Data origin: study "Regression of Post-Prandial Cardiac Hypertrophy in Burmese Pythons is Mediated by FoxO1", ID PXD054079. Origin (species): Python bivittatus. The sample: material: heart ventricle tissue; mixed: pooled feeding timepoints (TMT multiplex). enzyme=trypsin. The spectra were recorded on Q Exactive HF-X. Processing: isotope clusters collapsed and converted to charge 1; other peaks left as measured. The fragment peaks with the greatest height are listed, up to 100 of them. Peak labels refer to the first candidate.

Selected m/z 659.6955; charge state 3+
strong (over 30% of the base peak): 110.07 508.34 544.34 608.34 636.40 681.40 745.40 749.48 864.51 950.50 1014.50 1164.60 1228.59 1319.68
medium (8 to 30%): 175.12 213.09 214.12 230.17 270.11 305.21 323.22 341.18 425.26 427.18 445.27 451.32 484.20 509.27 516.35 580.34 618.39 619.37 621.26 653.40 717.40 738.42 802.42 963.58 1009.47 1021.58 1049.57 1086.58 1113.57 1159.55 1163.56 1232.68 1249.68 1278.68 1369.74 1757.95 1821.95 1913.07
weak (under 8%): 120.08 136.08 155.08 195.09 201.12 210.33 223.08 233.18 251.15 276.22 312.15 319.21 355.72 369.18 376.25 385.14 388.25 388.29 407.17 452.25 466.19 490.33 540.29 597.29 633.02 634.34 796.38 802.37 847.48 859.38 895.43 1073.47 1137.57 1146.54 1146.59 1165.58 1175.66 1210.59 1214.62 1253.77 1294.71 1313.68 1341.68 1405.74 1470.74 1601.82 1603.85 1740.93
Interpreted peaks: y1 451.32, y2 508.34, y3 636.40, y4 749.48, y5 864.51, y6 963.58, y8 1175.66, y9 1232.68, y10 1369.74, b1 452.25, b2 509.27, b3 608.34, b4 745.40, b5 802.42, b7 1014.50, b8 1113.57, b9 1228.59, b10 1341.68, y2-H2O 490.33, y3-H2O 618.39, y3-NH3 619.37, y5-NH3 847.48, b2-CH4SO 445.27, b3-CH4SO 544.34, b4-CH4SO 681.40, b5-CH4SO 738.42, b7-CH4SO 950.50, b8-CH4SO 1049.57, b9-CH4SO 1164.60, b9-H2O 1210.59, b11-CH4SO 1405.74, a3 580.34, a4 717.40, a10 1313.68, GP internal 155.08, HG internal 195.09, PD internal 213.09, GPD internal 270.11, PDV internal 312.15, GPDV internal 369.18, HGPD internal 407.17, PDVD internal 427.18, imm H 110.07, cleaved tag 305.21
Leading candidate: [+304.2071]-M[+15.9949]GVHGPDVDIQGK[+304.2071] (99%)
Elemental formula: C73[13C]14H143N19[15N]4O26S; Share of listed intensity explained: 71%; Cleavages seen: 11 of 12; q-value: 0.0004; Taxon: Python bivittatus